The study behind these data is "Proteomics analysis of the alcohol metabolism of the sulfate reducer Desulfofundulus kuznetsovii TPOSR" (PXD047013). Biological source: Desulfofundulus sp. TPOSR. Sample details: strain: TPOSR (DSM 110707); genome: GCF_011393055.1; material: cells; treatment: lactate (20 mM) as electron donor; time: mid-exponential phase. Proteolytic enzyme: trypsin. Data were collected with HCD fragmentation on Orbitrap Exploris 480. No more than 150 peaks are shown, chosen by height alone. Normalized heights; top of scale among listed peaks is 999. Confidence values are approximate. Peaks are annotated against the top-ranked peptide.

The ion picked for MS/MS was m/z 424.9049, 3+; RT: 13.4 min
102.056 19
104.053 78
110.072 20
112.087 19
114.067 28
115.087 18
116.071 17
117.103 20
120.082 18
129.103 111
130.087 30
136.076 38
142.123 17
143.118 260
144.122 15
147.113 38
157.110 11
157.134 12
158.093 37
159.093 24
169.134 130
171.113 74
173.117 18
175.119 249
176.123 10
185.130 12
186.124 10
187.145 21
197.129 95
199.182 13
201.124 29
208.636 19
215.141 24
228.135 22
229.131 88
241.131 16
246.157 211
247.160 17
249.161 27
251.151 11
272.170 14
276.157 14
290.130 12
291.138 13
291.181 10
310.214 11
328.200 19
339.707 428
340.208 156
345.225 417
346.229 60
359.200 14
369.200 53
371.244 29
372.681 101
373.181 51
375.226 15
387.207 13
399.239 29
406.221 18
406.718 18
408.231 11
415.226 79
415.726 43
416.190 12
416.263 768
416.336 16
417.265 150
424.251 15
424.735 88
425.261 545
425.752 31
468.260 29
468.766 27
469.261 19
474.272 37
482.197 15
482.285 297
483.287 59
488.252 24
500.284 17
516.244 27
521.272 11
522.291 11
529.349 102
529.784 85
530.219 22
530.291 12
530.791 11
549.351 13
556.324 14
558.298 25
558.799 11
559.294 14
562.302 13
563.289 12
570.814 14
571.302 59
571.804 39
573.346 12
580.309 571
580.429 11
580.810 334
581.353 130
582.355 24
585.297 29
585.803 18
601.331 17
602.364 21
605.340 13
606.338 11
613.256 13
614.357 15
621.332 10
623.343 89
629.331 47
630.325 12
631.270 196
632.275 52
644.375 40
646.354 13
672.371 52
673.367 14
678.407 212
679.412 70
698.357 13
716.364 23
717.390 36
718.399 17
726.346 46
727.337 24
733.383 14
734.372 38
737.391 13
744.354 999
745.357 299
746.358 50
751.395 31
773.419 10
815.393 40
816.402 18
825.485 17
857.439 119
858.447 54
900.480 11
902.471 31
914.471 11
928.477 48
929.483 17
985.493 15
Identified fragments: 175.119: y1, 246.157: y2, 345.225: y3, 173.117: y3++, 416.263: y4, 208.636: y4++, 529.349: y5, 644.375: y6, 773.419: y7, 529.784: y9++, 580.309: y10++, 387.207: y10+++, 215.141: b2, 371.244: b3, 186.124: b3++, 500.284: b4, 629.331: b5, 744.354: b6, 372.681: b6++, 857.439: b7, 928.477: b8, 157.110: y1-H2O, 158.093: y1-NH3, 229.131: y2-NH3, 328.200: y3-NH3, 399.239: y4-NH3, 521.272: y9-NH3++, 571.302: y10-H2O++, 197.129: b2-H2O, 726.346: b6-H2O, 187.145: a2, 601.331: a5, 716.364: a6, 900.480: a8, 143.118: int. AV-CO, 157.134: int. IA-CO, 171.113: int. AV, 185.130: int. IA, 516.244: int. TREE, 530.219: int. REED, 102.056: E immonium, 112.087: R-NH3 immonium, 144.122: int. AV-CO isotope, 176.123: y1 isotope, 247.160: y2 isotope, 346.229: y3 isotope, 373.181: b6++ isotope, 417.265: y4 isotope, 571.804: y10-H2O++ isotope, 580.810: y10++ isotope, 745.357: b6 isotope, 746.358: b6 2nd isotope, 858.447: b7 isotope, 929.483: b8 isotope
Top hit: ITREEDIAVAR
Confidence: 99%
Mods: none; Formula: C53H93N17O19; Monoisotopic mass: 1271.6834 Da; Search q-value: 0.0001; Measured neutral mass: 1271.693 Da